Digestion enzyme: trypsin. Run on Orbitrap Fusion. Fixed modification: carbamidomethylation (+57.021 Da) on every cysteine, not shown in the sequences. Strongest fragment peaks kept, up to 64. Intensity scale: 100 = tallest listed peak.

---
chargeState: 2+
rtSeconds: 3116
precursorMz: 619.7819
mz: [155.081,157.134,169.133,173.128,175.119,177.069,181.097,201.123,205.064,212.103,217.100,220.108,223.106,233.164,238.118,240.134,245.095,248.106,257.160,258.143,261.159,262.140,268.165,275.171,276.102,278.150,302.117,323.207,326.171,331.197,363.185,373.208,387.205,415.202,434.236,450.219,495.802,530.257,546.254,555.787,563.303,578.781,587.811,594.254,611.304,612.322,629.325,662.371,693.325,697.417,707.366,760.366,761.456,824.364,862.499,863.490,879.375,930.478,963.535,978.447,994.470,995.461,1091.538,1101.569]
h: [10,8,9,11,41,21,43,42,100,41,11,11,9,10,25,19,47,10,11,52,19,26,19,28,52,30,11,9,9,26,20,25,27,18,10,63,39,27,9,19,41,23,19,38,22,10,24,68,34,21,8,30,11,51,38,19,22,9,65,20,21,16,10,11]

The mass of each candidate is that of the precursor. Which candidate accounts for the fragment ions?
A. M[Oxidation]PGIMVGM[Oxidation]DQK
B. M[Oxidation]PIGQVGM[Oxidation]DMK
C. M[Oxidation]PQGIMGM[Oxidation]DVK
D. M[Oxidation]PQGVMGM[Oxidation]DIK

Answer A: M[Oxidation]PGIMVGM[Oxidation]DQK.

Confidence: 98%
Annotation: 181.097 b2-CH4SO, 217.100 a2, 238.118 b3-CH4SO, 245.095 b2, 257.160 y2-H2O, 258.143 y2-NH3, 268.165 int PGI, 275.171 y2, 302.117 b3, 387.205 a4, 415.202 b4, 530.257 y5-CH4SO, 594.254 y5, 629.325 y6-CH4SO, 693.325 y6, 760.366 y7-CH4SO, 824.364 y7, 994.470 y9, 1091.538 y10